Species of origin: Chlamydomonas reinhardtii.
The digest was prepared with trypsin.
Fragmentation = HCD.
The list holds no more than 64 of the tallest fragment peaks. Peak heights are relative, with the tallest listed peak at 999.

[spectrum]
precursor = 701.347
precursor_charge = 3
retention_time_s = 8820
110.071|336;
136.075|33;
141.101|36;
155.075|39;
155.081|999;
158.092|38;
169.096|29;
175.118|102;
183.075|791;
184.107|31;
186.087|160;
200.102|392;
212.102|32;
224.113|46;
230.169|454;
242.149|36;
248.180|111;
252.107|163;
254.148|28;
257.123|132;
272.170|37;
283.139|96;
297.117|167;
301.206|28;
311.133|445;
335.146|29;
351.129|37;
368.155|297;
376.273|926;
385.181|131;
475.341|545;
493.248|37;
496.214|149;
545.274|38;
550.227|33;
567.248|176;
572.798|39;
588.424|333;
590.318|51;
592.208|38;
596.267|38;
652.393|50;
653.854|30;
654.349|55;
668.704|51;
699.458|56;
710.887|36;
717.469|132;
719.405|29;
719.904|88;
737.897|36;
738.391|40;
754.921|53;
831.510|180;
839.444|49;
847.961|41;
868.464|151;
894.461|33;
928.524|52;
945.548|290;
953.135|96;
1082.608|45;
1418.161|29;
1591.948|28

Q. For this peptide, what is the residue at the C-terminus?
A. K, that is, lysine.

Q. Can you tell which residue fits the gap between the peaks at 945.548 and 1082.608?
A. The gap amounts to 137.060; the matching residue is histidine (H) at residue mass 137.059.

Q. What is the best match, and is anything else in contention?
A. [+42.0106]-S[+79.9663]AQGQALQNHNNELVK[+229.1629]
Probability correct: 99%

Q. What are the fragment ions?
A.
110.07,imm H
158.09,int. QG-CO
183.08,b2-H3PO4
186.09,int. QG
200.10,int. AQ
224.11,int. NH-CO
230.17,intact tag
242.15,int. LQ
252.11,int. NH
257.12,int. AQG
311.13,b3-H3PO4
368.16,b4-H3PO4
376.27,y1
385.18,int. AQGQ
475.34,y2
493.25,int. LQNH
496.21,b5-H3PO4
567.25,b6-H3PO4
588.42,y3
590.32,y8-NH3 2+
653.85,y9-H2O 2+
654.35,y9-NH3 2+
699.46,y4-H2O
710.89,y10-NH3 2+
717.47,y4
719.41,y10 2+
754.92,y11 2+
831.51,y5
928.52,y6-NH3
945.55,y6
1082.61,y7

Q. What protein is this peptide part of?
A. Microtubule nucleation factor SSNA1 (SSNA1, Q9XF62), residues 2 to 17.

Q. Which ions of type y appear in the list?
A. y1, y2, y3, y4, y5, y6, y7, y10 and y11.